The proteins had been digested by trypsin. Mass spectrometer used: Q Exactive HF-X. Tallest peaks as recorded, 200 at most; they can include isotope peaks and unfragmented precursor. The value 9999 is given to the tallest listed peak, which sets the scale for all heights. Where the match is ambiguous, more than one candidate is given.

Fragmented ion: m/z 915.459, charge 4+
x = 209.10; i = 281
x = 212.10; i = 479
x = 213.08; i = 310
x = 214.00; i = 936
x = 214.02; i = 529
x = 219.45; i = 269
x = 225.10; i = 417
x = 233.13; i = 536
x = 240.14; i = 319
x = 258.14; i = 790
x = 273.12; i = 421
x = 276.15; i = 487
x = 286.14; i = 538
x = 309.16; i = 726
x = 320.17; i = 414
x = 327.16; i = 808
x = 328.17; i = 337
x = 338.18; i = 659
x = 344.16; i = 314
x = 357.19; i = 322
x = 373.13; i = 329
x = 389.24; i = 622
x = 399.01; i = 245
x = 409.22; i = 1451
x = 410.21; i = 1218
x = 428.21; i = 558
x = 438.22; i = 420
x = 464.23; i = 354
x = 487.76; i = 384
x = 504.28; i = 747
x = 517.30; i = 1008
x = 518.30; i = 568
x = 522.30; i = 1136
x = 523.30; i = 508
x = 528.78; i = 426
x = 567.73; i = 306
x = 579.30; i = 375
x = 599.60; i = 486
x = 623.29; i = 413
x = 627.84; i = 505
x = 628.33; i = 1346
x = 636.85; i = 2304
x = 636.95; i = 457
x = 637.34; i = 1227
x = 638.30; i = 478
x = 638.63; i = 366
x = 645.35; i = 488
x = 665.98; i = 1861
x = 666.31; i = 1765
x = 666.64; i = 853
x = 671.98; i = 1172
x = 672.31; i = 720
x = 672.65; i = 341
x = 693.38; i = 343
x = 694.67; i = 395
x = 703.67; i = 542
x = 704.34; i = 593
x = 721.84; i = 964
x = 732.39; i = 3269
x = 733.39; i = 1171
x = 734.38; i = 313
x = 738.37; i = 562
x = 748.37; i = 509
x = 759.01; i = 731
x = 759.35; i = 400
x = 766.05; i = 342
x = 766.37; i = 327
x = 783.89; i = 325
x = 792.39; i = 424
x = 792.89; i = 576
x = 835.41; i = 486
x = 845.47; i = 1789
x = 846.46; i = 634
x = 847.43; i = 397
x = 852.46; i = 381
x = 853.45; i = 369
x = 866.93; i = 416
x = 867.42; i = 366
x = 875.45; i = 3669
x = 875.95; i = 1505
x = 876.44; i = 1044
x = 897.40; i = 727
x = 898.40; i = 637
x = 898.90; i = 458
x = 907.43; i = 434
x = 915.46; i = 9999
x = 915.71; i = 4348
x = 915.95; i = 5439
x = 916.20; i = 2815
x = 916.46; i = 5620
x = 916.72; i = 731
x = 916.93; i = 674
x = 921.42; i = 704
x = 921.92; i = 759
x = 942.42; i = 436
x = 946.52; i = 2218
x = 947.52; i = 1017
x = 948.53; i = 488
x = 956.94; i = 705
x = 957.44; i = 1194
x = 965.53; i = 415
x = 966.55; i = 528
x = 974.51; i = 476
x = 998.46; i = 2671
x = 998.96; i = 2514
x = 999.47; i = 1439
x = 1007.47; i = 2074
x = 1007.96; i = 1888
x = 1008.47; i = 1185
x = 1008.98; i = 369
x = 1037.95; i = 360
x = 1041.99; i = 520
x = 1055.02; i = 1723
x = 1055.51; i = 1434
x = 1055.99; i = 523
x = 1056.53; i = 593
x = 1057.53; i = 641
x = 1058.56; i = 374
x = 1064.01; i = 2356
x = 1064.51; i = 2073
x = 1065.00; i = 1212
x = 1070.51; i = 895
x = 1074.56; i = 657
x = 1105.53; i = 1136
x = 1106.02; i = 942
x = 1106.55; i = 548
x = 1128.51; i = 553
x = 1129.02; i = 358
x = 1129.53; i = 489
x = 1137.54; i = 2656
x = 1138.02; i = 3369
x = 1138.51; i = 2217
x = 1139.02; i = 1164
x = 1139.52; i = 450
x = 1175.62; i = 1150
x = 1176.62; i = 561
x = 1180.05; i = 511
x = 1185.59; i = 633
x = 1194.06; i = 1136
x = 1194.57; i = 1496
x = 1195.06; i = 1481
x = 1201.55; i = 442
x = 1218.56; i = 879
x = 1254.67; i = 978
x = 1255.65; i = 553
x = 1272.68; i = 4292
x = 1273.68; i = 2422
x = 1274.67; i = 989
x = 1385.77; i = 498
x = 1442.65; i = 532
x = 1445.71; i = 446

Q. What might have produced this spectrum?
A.
1. ISHAISEHVEDAGVHSGDATLM[+15.9949]LPTQTISQGAIEK: 0.99

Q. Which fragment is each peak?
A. 225.10 is int(SH), 258.14 is y2-H2O, 273.12 is int(SQG), 276.15 is y2, 320.17 is b3-H2O, 338.18 is b3, 389.24 is y3, 409.22 is b4, 438.22 is b8++, 487.76 is b9++, 517.30 is y5, 518.30 is y5 13C, 522.30 is b5, 523.30 is b5 13C, 528.78 is y10-H2O++, 579.30 is y11-H2O++, 627.84 is y12-H2O++, 628.33 is y6-NH3, 636.85 is y12++, 638.30 is b19+++, 638.63 is b19+++ 13C, 645.35 is y6, 671.98 is b20+++, 672.31 is b20+++ 13C, 672.65 is b20+++ 13C2, 693.38 is y13++, 732.39 is y7, 733.39 is y7 13C, 738.37 is b7, 835.41 is b16++, 845.47 is y8, 875.45 is b8, 915.46 is p++++, 915.71 is p++++ 13C, 921.42 is b18++, 921.92 is b18++ 13C, 946.52 is y9, 947.52 is y9 13C, 948.53 is y9 13C2, 956.94 is b19++, 957.44 is b19++ 13C, 974.51 is b9, 998.46 is b20-H2O++, 998.96 is b20-H2O++ 13C, 999.47 is b20-H2O++ 13C2, 1007.47 is b20++, 1055.02 is b21-H2O++, 1064.01 is b21++, 1064.51 is b21++ 13C, 1074.56 is y10, 1128.51 is b22-H2O++, 1129.02 is b22-H2O++ 13C, 1129.53 is b22-H2O++ 13C2, 1137.54 is b22++, 1175.62 is y11, 1176.62 is y11 13C, 1185.59 is y23++, 1194.06 is b23++, 1194.57 is b23++ 13C, 1218.56 is b11, 1254.67 is y12-H2O, 1255.65 is y12-NH3, 1272.68 is y12, 1273.68 is y12 13C, 1385.77 is y13, 1445.71 is b14